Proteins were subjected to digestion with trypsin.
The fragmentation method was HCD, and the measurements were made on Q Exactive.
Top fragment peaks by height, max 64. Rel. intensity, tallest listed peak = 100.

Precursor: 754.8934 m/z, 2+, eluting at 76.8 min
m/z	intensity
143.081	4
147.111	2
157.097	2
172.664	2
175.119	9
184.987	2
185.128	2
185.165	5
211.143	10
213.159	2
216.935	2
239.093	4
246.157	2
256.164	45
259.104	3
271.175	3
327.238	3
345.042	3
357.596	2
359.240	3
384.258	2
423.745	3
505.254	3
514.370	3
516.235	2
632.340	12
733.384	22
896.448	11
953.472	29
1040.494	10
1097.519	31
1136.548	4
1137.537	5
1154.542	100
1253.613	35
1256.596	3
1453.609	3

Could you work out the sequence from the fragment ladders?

The precursor ion at m/z 754.8934 carries charge 2+, so its neutral mass is 1507.772 Da.

y series read C-terminus first; origin at water plus a proton (19.018):
y1 175.119: +156.101 = R
y2 246.157: +71.038 = A
y3 359.240: +113.083 = L/I
y(n) 632.340: +273.100 = a gap (could be S + W, in either order)
y(n) 733.384: +101.044 = T
y(n) 896.448: +163.064 = Y
y(n) 953.472: +57.024 = G
y(n) 1040.494: +87.022 = S
y(n) 1097.519: +57.025 = G
y(n) 1154.542: +57.023 = G
y(n) 1253.613: +99.071 = V
Spacing between the final y ion and MH+: 255.17 = a gap (could be R + V, in either order)

b series, N-terminal end first, starting from the mass of a proton (1.007):
b2 143.081: +142.074 = tentatively A + A
b3 256.164: +113.083 = L/I

What the steps support is <142.074>LVGGSGYT<273.100>LAR; they leave the rest open. Any L could be I.

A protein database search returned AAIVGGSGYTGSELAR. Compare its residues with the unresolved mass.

Gap 142.074 -> AA (142.074)
Gap 273.100 -> GSE (273.096)
Calculated mass 1507.763 Da; observed 1507.772 Da.

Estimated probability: 90%
Fragment assignments: y1 at 175.119, y2 at 246.157, y3 at 359.240, y6 at 632.340, y7 at 733.384, y8 at 896.448, y9 at 953.472, y10 at 1040.494, y11 at 1097.519, y12 at 1154.542, y13 at 1253.613, b2 at 143.081, b3 at 256.164, int. VG at 157.097, int. AI at 185.128, int. IV-CO at 185.165, int. IV at 213.159, int. GGSG at 259.104